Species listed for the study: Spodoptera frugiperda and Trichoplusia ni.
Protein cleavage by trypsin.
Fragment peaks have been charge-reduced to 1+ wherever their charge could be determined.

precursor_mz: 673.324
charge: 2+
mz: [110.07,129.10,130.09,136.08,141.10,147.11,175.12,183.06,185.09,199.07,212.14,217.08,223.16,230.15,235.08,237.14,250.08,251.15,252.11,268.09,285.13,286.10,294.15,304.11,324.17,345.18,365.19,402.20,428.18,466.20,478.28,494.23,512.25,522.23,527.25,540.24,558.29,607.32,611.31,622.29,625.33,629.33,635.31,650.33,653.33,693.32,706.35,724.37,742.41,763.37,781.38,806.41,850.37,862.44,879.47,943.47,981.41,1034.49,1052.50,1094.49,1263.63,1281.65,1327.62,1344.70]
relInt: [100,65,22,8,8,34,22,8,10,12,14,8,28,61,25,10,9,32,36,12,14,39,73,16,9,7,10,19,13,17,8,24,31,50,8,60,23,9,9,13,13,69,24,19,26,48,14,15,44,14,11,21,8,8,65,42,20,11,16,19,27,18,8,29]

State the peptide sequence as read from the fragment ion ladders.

Precursor record: m/z 673.324 | charge 2+ | neutral mass 1344.633 Da.

y ladder (C-terminus first), start = water + proton (19.018):
y1 147.11: +128.09 = K
y2 294.15: +147.04 = M(+15.99)
y4 466.20: +172.05 = a gap consistent with D + G
y? 622.29: +156.09 = a gap consistent with R, or G + V
y? 693.32: +71.03 = A
y? 806.41: +113.09 = L/I
y? 943.47: +137.06 = H
Final y -> MH+: 402.17 = a gap, not read here

The b-ion series, read from the N-terminus, with a start of 1.007 (one proton):
b2 217.08: +216.07 = a gap consistent with D + T, or E + S
b3 304.11: +87.03 = S
b5 540.24: +236.13 = a gap consistent with H + V
b6 653.33: +113.09 = L/I
b7 724.37: +71.04 = A
b8 781.38: +57.01 = G
b? 1052.50: +271.12 = a gap consistent with D + R
Difference between MH+ less water and the last b ion: 275.13 = a gap consistent with F + Q, or K + M(+15.99)

Joining the ladders at b 304.11 and y 943.47: 99.07 = V
Joining the ladders at b 781.38 and y 466.20: 99.07 = V

The steps fix [216.07]SVHLAGV[172.05]M(+15.99)K, where a mass stands for residues that they leave open. Any L could be I.

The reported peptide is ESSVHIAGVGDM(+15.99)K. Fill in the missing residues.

- ES: calculated 216.075, observed 216.07
- GD: calculated 172.048, observed 172.05
The peptide's calculated mass is 1344.634 Da.

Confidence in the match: confident, 99%
Assignments: 147.11 y1, 294.15 y2, 466.20 y4, 622.29 y6, 693.32 y7, 806.41 y8, 943.47 y9, 217.08 b2, 304.11 b3, 540.24 b5, 653.33 b6, 724.37 b7, 781.38 b8, 1052.50 b11, 129.10 y1-H2O, 130.09 y1-NH3, 230.15 y2-CH4SO, 345.18 y3-CH4SO, 402.20 y4-CH4SO, 558.29 y6-CH4SO, 629.33 y7-CH4SO, 742.41 y8-CH4SO, 879.47 y9-CH4SO, 199.07 b2-H2O, 286.10 b3-H2O, 522.23 b5-H2O, 635.31 b6-H2O, 706.35 b7-H2O, 763.37 b8-H2O, 862.44 b9-H2O, 1034.49 b11-H2O, 512.25 a5, 625.33 a6, 223.16 internal-HI-CO, 237.14 internal-VH, 251.15 internal-HI, 324.17 internal-SVH, 110.07 imm(H)